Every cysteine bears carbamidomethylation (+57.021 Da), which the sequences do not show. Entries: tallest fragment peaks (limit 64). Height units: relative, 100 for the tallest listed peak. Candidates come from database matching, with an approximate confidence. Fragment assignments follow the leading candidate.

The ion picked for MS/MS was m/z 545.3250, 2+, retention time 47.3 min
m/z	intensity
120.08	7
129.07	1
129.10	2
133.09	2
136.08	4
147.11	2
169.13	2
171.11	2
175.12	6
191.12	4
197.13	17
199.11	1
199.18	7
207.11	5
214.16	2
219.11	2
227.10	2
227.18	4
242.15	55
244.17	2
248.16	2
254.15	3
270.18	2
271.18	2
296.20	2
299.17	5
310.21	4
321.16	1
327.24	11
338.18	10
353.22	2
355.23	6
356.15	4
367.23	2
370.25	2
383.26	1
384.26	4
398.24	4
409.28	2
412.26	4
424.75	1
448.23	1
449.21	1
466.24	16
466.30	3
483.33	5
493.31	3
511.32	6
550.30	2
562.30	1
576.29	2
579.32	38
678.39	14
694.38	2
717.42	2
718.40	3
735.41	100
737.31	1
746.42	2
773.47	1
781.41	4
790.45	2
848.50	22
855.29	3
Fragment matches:
175.12  y1 +R
338.18  y2 +Y
466.24  y3 +Q
579.32  y4 +L
678.39  y5 +V
735.41  y6 +G
848.50  y7 +L
424.75  y7(2+)
129.07  b2 +GA
242.15  b3 +L
355.23  b4 +L
412.26  b5 +G
511.32  b6 +V
321.16  y2-17
448.23  y3-18
449.21  y3-17
562.30  y4-17
493.31  b6-18
214.16  a3
327.24  a4
384.26  a5
483.33  a6
171.11  internal LG
199.18  internal LL-28
227.18  internal LL
270.18  internal LGV
383.26  internal LLGV
398.24  internal GVLQ
136.08  imm. Y
Peptide call: GALLGVLQYR, 99%
PTMs: none
Molecular formula: C50H84N14O13
Bonds covered: 8 of 9
Organism: Homo sapiens
Measured neutral mass: 1088.635 Da
Order not shown by the fragments: G1-A2

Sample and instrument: The sample was prepared from Homo sapiens. Fragmentation used: HCD.